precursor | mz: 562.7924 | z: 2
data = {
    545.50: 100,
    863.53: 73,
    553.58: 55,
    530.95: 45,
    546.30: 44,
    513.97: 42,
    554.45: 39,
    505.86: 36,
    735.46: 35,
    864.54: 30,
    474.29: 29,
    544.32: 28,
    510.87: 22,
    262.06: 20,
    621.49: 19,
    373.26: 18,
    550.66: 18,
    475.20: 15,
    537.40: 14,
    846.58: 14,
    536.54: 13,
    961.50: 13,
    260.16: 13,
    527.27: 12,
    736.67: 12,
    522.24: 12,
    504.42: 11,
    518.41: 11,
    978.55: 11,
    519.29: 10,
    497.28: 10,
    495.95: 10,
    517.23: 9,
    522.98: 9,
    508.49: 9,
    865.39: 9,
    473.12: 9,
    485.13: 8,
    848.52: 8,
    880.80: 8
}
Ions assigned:
260.16	y2 +LK
373.26	y3 +L
474.29	y4 +T
621.49	y5 +F
735.46	y6 +N
863.53	y7 +Q
505.86	y8²⁺ +M[Oxidation]
262.06	b2 +NM[Oxidation]
978.55	b8
961.50	b8-NH3
553.58	p-H2O²⁺
864.54	y7 iso1
Top hit: NM[Oxidation]QNFTLLK, 99%
Modified residues: oxidation on M2
Mass error: +0.6 ppm
Explained intensity: 39%
Observed mass: 1123.570 Da
Order not shown by the fragments: none

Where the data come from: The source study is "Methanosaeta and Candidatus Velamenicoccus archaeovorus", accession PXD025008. Sample conditions: run type: fraction series; organism: Methanosaeta and Candidatus Velamenicoccus archaeovorus (enrichment culture); material: cells; medium: methanogenic medium with limonene as carbon source; fraction: gel slice 01. Digestion protease: trypsin. MS/MS on LTQ Orbitrap Velos, fragmentation by CID. The fragment scans are low resolution (about ±0.5 m/z).